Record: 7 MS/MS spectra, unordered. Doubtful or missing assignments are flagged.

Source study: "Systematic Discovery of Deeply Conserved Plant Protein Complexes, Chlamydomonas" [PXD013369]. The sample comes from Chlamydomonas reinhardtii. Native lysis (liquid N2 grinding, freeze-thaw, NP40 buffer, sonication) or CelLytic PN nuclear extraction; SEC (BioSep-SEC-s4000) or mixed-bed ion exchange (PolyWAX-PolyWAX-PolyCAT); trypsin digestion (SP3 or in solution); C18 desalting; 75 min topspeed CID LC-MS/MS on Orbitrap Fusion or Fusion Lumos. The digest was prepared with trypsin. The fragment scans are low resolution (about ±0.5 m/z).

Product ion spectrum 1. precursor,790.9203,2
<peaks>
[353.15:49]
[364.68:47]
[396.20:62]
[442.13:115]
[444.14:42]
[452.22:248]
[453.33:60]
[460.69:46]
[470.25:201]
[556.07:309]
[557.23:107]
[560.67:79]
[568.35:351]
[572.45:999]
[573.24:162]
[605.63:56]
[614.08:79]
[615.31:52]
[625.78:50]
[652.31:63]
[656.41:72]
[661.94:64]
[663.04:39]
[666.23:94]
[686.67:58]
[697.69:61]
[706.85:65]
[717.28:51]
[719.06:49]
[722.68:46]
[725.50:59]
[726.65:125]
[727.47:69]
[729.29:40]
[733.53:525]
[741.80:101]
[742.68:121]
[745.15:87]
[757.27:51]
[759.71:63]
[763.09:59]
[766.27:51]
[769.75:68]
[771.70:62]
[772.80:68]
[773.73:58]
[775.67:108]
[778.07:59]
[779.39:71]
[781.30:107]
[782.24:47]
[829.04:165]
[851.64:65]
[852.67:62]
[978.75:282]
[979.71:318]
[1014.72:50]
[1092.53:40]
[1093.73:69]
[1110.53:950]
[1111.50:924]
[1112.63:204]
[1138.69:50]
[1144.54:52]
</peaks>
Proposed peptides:
1. GGAAGGVPGTGAAGRPGAAK with an M+1 precursor 0.99
Molecular formula: C65H110N24O22 | Protein match: HECT-type E3 ubiquitin transferase (CHLRE_01g012450v5, A0A2K3E5J0)
Fragment ions:
- b6-H2O+, 353.15
- a7+, 442.13
- b7-H2O+, 452.22
- b7-H2O+ iso1, 453.33
- b7+, 470.25
- y13++, 556.07
- y7+, 656.41
- b10+, 725.50
- y18++, 733.53
- y13-H2O+, 1092.53
- y13+, 1110.53

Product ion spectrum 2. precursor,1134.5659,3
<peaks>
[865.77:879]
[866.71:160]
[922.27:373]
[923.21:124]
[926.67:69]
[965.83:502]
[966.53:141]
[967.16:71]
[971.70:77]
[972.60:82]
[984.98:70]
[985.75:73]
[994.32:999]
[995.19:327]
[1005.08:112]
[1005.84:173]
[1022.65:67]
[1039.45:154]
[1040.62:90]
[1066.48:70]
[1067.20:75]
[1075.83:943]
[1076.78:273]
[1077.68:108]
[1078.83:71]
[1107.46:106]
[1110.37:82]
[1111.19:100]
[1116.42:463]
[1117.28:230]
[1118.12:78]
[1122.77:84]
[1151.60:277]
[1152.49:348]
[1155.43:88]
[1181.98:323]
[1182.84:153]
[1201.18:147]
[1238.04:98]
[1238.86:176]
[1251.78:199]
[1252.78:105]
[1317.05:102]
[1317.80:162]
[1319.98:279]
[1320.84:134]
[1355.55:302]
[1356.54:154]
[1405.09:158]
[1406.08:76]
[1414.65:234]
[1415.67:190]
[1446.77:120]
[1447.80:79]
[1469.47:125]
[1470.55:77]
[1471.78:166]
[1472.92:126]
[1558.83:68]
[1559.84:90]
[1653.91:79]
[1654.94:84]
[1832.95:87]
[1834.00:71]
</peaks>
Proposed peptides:
1. SNMMEVAYLVLYGSLPTQSQLSVFHEAVMR with an M+1 precursor 0.70
2. SNMMEVAYLVLYGSLPTQ(+0.98)SQLSVFHEAVMR 0.10
3. SNMMEVAYLVLYGSLPTQSQ(+0.98)LSVFHEAVMR 0.10
A deamidated peptide is hard to tell from a heavier isotope of the unmodified one.
Protein match: Citrate synthase (CHLRE_03g149100v5, A0A2K3DVJ7)
Fragment ions (first sequence):
- y15++, 865.77
- y16++, 922.27
- y17++, 965.83
- y18-H2O++, 984.98
- y18++, 994.32
- b9-NH3+, 1022.65
- b9+, 1039.45
- b9+ iso1, 1040.62
- y19++ or y9+, 1075.83
- b20++, 1107.46
- y21++, 1181.98
- y22++, 1238.04
- b11+, 1251.78
- b11+ iso1, 1252.78
- y23++, 1319.98
- y24++, 1355.55
- y25++, 1405.09
- b12+, 1414.65
- b12+ iso1, 1415.67
- y26++, 1469.47
- b13+, 1471.78
- b13+ iso1, 1472.92
- b14+, 1558.83
- b15-H2O+, 1653.91
- b15-H2O+ iso1, 1654.94

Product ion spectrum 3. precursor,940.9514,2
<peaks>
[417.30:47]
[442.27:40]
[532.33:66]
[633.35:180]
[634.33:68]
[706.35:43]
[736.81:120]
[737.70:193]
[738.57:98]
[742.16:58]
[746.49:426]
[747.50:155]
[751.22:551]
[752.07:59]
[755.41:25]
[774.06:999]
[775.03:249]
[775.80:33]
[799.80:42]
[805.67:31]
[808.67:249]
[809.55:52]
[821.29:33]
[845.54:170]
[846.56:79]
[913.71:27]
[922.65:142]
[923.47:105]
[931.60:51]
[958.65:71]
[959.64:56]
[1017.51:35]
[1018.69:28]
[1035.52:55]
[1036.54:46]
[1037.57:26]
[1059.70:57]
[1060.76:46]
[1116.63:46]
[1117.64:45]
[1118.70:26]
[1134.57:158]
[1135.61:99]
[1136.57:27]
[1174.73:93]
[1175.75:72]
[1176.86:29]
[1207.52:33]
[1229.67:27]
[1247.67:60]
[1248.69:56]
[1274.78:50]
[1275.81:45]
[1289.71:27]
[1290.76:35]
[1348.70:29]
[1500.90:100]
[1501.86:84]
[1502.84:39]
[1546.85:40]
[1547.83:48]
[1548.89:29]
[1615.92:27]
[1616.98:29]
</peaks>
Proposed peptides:
1. YTDPNDDTLVLTDLER with an M+1 precursor 0.99
Molecular formula: C80H126N20O32 | Protein match: TRUD domain-containing protein (CHLRE_01g007651v5, A0A2K3E560)
Fragment ions:
- y3+, 417.30
- y4+, 532.33
- y5+, 633.35
- y5+ iso1, 634.33
- b6+, 706.35
- y6+, 746.49
- y6+ iso1, 747.50
- y13++, 751.22
- y14++, 808.67
- b7+, 821.29
- y7+, 845.54
- y7+ iso1, 846.56
- parent-H2O++, 931.60
- y8+, 958.65
- b9-H2O+, 1017.51
- b9-H2O+ iso1, 1018.69
- b9+, 1035.52
- y9+, 1059.70
- y9+ iso1, 1060.76
- b10-H2O+, 1116.63
- b10+, 1134.57
- b10+ iso1, 1135.61
- y10+, 1174.73
- y10+ iso1, 1175.75
- b11-H2O+, 1229.67
- b11+, 1247.67
- b11+ iso1, 1248.69
- y11+, 1289.71
- b12+, 1348.70
- y13+, 1500.90
- y13+ iso1, 1501.86
- y14+, 1615.92
- y14+ iso1, 1616.98

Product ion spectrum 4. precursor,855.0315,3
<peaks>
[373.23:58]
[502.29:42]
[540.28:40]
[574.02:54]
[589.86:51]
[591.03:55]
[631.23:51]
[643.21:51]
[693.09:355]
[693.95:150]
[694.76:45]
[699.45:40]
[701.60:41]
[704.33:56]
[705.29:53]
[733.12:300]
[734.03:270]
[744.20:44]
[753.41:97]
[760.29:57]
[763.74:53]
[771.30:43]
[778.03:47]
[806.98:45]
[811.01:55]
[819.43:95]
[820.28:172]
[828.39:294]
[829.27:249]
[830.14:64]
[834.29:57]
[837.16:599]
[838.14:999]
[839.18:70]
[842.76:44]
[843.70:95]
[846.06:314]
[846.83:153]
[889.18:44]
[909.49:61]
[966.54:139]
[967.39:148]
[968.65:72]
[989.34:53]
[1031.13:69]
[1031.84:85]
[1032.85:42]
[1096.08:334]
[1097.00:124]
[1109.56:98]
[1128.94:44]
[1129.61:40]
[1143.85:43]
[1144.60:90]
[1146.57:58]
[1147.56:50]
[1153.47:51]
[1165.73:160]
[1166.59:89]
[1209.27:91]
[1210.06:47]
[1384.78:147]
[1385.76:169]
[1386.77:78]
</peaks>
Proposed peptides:
1. YIFGGHVAEYMEEM(+15.99)EEEEPEK with an M+1 precursor 0.75
Fragment ions:
- y3+, 373.23
- y4+, 502.29
- y5+, 631.23
- b12++, 699.45
- y6+, 760.29
- b13++, 763.74
- b14-H2O++ or b8-NH3+, 828.39
- b14++, 837.16
- b16++, 966.54
- b17++, 1031.13
- y9+, 1165.73
- y9+ iso1, 1166.59

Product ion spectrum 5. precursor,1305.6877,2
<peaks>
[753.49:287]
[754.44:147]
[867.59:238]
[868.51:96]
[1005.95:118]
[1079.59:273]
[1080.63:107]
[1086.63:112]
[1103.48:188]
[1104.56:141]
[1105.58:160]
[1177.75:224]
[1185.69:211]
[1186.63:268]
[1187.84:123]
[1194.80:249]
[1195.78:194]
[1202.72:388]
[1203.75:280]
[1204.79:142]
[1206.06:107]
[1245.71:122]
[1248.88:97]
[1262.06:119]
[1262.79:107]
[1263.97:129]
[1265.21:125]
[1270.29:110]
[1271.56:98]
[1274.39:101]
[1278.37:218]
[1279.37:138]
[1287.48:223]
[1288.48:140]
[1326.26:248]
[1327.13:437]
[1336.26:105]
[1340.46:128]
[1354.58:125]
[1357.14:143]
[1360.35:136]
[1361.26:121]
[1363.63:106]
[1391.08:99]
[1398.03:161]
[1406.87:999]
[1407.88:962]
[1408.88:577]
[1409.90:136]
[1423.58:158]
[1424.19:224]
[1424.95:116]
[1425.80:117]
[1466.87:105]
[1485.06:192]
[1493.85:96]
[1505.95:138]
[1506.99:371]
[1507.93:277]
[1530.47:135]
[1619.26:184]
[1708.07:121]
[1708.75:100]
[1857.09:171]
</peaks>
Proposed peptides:
1. ELFNAVLANMVPDPMVNPPVITAR with an M+2 precursor 0.35
2. ELFN(+0.98)AVLANMVPDPMVNPPVITAR with an M+1 precursor 0.05
3. ELFNAVLANMVPDPMVN(+0.98)PPVITAR with an M+1 precursor 0.05
4. ELFNAVLAN(+0.98)MVPDPMVNPPVITAR with an M+1 precursor 0.05
A deamidated peptide is hard to tell from a heavier isotope of the unmodified one.
Fragment ions (first sequence):
- y7+, 753.49
- y7+ iso1, 754.44
- y8+, 867.59
- y8+ iso1, 868.51
- b10-NH3+, 1086.63
- b10+, 1103.48
- b10+ iso1, 1104.56
- y11-NH3+, 1177.75
- b11-NH3+, 1185.69
- y11+, 1194.80
- y11+ iso1, 1195.78
- b11+, 1202.72
- b11+ iso1, 1203.75
- y13+, 1406.87
- y13+ iso1, 1407.88
- b14-H2O+, 1493.85
- y14+, 1505.95

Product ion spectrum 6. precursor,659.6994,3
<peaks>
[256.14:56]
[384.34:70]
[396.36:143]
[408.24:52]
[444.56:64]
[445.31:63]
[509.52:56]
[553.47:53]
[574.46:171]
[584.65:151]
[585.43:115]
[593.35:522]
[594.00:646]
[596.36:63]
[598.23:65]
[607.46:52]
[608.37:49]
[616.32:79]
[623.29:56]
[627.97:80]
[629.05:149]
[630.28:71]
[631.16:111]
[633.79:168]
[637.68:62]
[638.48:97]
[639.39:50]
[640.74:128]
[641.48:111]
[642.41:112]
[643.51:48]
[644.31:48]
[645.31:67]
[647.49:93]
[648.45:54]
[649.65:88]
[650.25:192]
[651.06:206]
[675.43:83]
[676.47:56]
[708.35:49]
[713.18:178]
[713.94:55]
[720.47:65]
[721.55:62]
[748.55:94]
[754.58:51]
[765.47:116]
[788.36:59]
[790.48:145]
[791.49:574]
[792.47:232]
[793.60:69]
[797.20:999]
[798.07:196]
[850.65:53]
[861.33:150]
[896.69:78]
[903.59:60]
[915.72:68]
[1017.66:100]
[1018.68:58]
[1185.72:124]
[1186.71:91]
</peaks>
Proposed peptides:
1. SPAKPAPAAPANLDTEVAKK with an M+1 precursor 0.99
Molecular formula: C87H146N24O28 | Protein match: PB1 domain-containing protein (CHLRE_10g430501v5, A0A2K3D9U2)
Fragment ions:
- b3+, 256.14
- b4+, 384.34
- y9++, 509.52
- y5+, 574.46
- y11++, 593.35
- b13++, 594.00
- y12++, 629.05
- b14-H2O++, 642.41
- y6+, 675.43
- y14++, 713.18
- b8+, 720.47
- y15++, 748.55
- y7+, 790.48
- b9+, 791.49
- b9+ iso1, 792.47
- y16++, 797.20
- y17++, 861.33
- y18++, 896.69
- y8+, 903.59
- b19++, 915.72
- y9+, 1017.66
- y9+ iso1, 1018.68
- y11+, 1185.72

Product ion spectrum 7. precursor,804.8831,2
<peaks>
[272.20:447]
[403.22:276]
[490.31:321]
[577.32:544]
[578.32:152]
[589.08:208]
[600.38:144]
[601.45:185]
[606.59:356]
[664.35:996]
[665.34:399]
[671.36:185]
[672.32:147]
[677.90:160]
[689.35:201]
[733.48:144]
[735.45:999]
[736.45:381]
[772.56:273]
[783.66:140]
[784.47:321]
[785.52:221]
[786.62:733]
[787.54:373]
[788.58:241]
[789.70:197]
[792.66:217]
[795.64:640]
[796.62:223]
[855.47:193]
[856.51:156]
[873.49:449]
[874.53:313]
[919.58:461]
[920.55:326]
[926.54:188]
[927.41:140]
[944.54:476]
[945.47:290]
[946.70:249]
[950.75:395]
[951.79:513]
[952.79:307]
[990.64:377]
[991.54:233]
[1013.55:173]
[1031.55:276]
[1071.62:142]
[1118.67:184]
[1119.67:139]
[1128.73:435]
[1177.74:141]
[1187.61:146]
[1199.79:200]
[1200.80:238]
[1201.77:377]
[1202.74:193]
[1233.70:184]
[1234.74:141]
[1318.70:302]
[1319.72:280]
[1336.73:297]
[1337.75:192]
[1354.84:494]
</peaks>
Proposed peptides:
1. AMTADQALAASSSMPR with an M+1 precursor 0.99
Molecular formula: C64H110N20O24S2 | Protein match: tRNA pseudouridine(55) synthase (CHLRE_12g506900v5, A0A2K3D2W1)
Fragment ions:
- y2+, 272.20
- y3+, 403.22
- y4+ or b5+, 490.31
- y5+, 577.32
- y5+ iso1, 578.32
- b6-H2O+, 600.38
- b6-NH3+, 601.45
- y6+, 664.35
- y6+ iso1, 665.34
- b7-H2O+, 671.36
- b7+, 689.35
- y7+, 735.45
- y7+ iso1, 736.45
- b8-H2O+, 784.47
- parent-H2O++, 795.64
- b9-H2O+, 855.47
- b9+, 873.49
- b9+ iso1, 874.53
- y9+, 919.58
- y9+ iso1, 920.55
- b10-H2O+, 926.54
- b10-H2O+ iso1, 927.41
- b10+, 944.54
- b10+ iso1, 945.47
- y10+, 990.64
- y10+ iso1, 991.54
- b11-H2O+, 1013.55
- b11+, 1031.55
- y11+, 1118.67
- y11+ iso1, 1119.67
- b13-H2O+, 1187.61
- y12+, 1233.70
- y12+ iso1, 1234.74
- b14-H2O+, 1318.70
- b14-H2O+ iso1, 1319.72
- b14+, 1336.73
- b14+ iso1, 1337.75